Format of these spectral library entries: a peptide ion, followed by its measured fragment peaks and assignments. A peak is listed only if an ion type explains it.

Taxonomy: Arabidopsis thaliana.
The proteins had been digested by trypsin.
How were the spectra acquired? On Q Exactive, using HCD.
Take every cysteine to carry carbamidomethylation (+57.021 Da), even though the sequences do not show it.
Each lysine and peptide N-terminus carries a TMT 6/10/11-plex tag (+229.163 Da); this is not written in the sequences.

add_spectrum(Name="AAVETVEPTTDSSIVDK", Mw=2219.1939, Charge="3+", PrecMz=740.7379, ions=[(171.112, 6, "int(AV)"), (181.097, 5, "int(PT-H2O)"), (199.107, 8, "int(PT)"), (230.170, 15, "whole tag"), (301.207, 6, "b1"), (372.244, 7, "b2"), (376.275, 38, "y1"), (415.182, 15, "int(PTTD)"), (471.312, 12, "b3"), (491.302, 40, "y2"), (590.370, 70, "y3"), (600.355, 22, "b4"), (683.392, 17, "b5-H2O"), (701.403, 42, "b5"), (703.456, 21, "y4"), (772.475, 7, "y5-H2O"), (782.461, 11, "b6-H2O"), (790.487, 17, "y5"), (800.471, 36, "b6"), (877.518, 14, "y6"), (901.518, 8, "a7"), (929.514, 100, "b7"), (992.544, 10, "y7"), (1093.594, 8, "y8"), (1127.616, 4, "b9"), (1291.696, 7, "y10")])
Est. probability: 0.99

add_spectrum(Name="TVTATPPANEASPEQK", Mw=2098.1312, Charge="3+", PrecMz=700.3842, ions=[(199.108, 6, "int(TP)"), (227.103, 6, "int(PE)"), (230.170, 12, "whole tag"), (244.093, 6, "int(NE)"), (266.149, 7, "int(PPA)"), (331.216, 4, "b1"), (365.718, 25, "y4++"), (376.275, 21, "y1"), (380.193, 15, "int(PPAN)"), (409.232, 5, "y5++"), (430.286, 7, "b2"), (487.308, 6, "y2-NH3"), (504.334, 31, "y2"), (509.235, 23, "int(PPANE)"), (531.335, 11, "b3"), (574.374, 4, "a4"), (580.272, 7, "int(PPANEA)"), (602.370, 34, "b4"), (615.371, 4, "y3-H2O"), (633.379, 18, "y3"), (675.422, 11, "a5"), (685.409, 28, "b5-H2O"), (703.418, 100, "b5"), (730.429, 77, "y4"), (817.462, 31, "y5"), (888.497, 15, "y6"), (968.559, 9, "b8")])
Est. probability: 0.99